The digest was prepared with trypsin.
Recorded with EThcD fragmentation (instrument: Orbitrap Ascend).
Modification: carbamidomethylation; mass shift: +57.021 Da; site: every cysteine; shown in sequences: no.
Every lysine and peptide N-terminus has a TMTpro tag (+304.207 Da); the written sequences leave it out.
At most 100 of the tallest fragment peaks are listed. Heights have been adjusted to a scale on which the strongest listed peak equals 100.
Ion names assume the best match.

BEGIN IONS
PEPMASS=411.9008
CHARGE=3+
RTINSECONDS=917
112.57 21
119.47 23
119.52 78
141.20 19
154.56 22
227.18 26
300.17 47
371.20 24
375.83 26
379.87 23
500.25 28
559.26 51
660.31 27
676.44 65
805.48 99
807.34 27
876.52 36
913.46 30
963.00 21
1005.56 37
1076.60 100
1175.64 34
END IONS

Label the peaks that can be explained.
1076.60 c_7 | 805.48 c_4 | 676.44 c_3 | 559.26 z_5 | 1005.56 c_6 | 876.52 c_5 | 660.31 z_6

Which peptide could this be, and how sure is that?
RPTEAEAR
Est. probability: 99%

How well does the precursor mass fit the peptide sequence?
Calculation gives m/z 411.9005, hence an error of +0.6 ppm.

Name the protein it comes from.
Latent-transforming growth factor beta-binding protein 2 (LTBP2, Q14767), residues 97 to 104.

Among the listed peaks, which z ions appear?
z5 and z6.